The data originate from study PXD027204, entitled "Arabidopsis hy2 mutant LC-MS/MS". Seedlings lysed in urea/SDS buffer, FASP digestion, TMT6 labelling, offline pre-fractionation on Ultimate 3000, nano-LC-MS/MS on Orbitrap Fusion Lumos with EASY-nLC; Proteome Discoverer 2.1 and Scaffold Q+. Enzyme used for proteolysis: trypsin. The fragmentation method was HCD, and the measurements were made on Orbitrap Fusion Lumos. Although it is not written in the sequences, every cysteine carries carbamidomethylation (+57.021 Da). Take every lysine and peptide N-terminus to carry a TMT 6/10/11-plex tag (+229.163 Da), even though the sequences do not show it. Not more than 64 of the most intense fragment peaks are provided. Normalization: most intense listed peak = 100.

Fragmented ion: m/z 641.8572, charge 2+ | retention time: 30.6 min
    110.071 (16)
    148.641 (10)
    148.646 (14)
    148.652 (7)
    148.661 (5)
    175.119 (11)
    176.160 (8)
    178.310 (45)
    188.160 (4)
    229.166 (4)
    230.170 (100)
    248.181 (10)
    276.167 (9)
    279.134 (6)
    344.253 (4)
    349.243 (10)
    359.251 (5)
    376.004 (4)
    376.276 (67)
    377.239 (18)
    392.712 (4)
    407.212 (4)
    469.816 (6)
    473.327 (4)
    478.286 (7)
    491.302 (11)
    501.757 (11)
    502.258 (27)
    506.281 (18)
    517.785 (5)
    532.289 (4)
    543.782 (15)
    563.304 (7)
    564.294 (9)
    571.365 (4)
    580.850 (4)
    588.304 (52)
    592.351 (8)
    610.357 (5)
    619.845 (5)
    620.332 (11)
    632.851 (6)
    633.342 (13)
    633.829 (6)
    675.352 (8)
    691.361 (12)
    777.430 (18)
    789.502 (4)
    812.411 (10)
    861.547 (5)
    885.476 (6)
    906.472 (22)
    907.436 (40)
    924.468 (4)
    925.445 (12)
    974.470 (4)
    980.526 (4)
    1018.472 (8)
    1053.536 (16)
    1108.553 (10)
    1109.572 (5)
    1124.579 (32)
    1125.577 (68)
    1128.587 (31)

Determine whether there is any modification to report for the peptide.
Nope.

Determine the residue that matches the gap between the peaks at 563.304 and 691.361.
Gap of 128.057 observed, consistent with residue mass 128.059 for glutamine (Q).

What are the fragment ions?
intact tag (230.17), a1 (349.24), y1-NH3 (359.25), y1 (376.28), b1 (377.24), a2 (478.29), y2 (491.30), b2 (506.28), b3 (563.30), y3 (592.35), precursor-H2O(2+) (632.85), precursor-NH3(2+) (633.34), b4 (691.36), y5 (777.43), y6 (906.47), b6 (907.44)

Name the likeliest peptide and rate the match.
FEGQTDK
Confidence: 99%
Could also be: nothing close

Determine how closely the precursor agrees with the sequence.
Expected m/z 641.8558; deviation +2.2 ppm.